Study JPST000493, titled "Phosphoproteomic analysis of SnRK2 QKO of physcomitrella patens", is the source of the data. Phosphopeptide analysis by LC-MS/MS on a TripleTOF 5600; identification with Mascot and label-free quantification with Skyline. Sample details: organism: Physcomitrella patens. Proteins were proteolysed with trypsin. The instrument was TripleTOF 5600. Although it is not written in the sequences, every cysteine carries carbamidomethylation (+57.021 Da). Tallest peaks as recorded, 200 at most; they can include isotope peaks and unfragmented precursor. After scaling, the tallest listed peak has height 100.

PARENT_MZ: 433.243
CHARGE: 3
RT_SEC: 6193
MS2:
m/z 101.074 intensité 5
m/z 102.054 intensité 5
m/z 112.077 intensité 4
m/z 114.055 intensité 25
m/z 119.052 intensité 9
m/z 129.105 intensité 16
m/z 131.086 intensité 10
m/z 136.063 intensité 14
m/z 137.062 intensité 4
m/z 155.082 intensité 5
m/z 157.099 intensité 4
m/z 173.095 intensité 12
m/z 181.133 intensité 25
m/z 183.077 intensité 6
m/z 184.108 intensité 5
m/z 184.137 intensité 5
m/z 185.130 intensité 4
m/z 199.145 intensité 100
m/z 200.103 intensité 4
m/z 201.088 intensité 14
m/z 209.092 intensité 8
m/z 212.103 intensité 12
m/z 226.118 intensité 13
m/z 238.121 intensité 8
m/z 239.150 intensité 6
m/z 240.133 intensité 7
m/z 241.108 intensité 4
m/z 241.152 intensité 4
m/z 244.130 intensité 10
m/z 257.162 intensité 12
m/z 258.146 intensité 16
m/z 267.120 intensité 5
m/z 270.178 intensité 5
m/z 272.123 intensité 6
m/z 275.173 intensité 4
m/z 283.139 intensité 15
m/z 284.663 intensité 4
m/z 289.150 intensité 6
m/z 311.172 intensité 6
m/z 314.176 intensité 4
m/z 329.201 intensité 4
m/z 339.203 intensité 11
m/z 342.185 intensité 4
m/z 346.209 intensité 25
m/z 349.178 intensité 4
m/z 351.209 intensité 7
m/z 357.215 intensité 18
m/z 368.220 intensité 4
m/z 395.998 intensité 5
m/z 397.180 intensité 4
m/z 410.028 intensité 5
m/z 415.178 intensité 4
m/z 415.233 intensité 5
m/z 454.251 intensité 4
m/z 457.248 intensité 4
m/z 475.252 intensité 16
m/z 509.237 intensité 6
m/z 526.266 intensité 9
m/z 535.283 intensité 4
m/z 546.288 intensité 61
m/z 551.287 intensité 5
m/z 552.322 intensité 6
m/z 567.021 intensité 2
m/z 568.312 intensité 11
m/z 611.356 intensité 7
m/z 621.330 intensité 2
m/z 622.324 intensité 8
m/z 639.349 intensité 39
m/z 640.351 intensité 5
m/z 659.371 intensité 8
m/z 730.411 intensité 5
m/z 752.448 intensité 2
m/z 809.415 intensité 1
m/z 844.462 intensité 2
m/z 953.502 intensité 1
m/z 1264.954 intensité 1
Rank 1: DKIPNAIAEAQK
Certainty: 99%
Chemical formula: C56H96N16O19
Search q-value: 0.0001
Measured neutral mass: 1296.707 Da
Matched peaks: 102.054 (imm(E)), 114.055 (b2-NH3++), 183.077 (AE-H2O internal), 184.108 (PN-CO internal), 185.130 (AI internal), 200.103 (AQ internal), 201.088 (AE internal), 212.103 (PN internal), 226.118 (b2-H2O), 244.130 (b2), 257.162 (y2-H2O), 258.146 (y2-NH3), 272.123 (AEA internal), 275.173 (y2), 283.139 (PNA internal), 284.663 (b5++), 311.172 (b6-H2O++), 339.203 (b3-H2O), 346.209 (y3), 357.215 (b3), 457.248 (y4-H2O), 475.252 (y4), 546.288 (y5), 551.287 (b5-NH3), 568.312 (b5), 611.356 (a6), 621.330 (b6-H2O), 622.324 (b6-NH3), 639.349 (b6), 640.351 (b6 13C), 659.371 (y6), 730.411 (y7), 844.462 (y8)